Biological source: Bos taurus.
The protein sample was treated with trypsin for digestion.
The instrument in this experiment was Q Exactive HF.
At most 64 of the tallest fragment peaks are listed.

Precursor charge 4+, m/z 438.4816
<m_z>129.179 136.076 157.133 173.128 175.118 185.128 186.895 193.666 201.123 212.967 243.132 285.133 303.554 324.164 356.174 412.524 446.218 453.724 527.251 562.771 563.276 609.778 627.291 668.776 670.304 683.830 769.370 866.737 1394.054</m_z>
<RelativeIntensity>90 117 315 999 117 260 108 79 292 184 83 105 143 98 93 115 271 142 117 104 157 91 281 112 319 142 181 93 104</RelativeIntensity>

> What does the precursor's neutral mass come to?
The value is 1749.897 Da, the product of (m/z − 1.00728) and 4.

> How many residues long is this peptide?
The peptide has 15 residues.

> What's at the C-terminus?
Residue: arginine (R).

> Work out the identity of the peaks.
  175.12 y(1)
  446.22 y(3)
  670.30 y(5)
  769.37 y(6)
  453.72 y(7)²⁺
  527.25 y(8)²⁺
  562.77 y(9)²⁺
  627.29 y(10)²⁺
  683.83 y(11)²⁺
  201.12 b(2)
  173.13 a(2)
  157.13 internal LA-CO
  185.13 internal LA
  243.13 internal LE
  285.13 internal FH
  324.16 internal HVS

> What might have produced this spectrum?
SLLALEAFHVSHPC[+71.0371]R (very strong, 99%)

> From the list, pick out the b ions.
b2.

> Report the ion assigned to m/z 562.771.
The identity of the m/z 562.771 peak is y(9)²⁺: the last 9 residues (AFHVSHPCR), charge 2+.

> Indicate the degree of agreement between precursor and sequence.
The calculated m/z equals 438.4819; accordingly, the error equals -0.7 ppm.

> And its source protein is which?
Maleylacetoacetate isomerase (GSTZ1, A0AAA9TXU3), residues 311 to 325.